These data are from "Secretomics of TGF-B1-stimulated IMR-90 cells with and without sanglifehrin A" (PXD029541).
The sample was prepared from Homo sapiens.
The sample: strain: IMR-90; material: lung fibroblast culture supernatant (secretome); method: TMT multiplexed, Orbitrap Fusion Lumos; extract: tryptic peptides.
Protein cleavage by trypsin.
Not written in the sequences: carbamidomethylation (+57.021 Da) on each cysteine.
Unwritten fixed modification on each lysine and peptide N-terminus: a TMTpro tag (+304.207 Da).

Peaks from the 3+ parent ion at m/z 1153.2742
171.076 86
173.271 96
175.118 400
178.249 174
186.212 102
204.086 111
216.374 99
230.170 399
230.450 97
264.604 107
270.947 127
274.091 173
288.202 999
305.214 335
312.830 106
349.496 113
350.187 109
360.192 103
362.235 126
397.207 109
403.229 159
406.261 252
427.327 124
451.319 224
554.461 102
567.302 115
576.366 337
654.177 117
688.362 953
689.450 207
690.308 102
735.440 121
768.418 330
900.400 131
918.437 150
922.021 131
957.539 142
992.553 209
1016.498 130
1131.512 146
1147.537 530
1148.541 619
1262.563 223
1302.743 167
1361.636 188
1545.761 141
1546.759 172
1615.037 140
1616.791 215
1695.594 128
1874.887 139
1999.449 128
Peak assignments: 175.118 -> y1 +R | 288.202 -> y2 +L | 403.229 -> y3 +D | 688.362 -> y6 +GVE | 1016.498 -> y9 +VND | 1147.537 -> y10 +M | 1262.563 -> y11 +D | 1361.636 -> y12 +V | 1545.761 -> y14 +AL | 1616.791 -> y15 +A | 406.261 -> b1 +T | 576.366 -> b3 +LG | 689.450 -> b4 +L | 992.553 -> b13^2 | 900.400 -> y8-NH3 | 768.418 -> int. YGKD | 305.214 -> intact tag | 1148.541 -> y10+i | 1546.759 -> y14+i
Ranking:
- TLGLYGKDQQEAALVDMVNDGVEDLR: high
PTMs: only the fixed ones; Chemical formula: C137[13C]14H247N35[15N]4O50S; Calculated monoisotopic mass: 3456.8056 Da; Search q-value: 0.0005; Taxon: Homo sapiens; Observed mass: 3456.801 Da; Residues whose order the peaks leave open: L2-G3, Y5-E11, V18-D20, G21-E23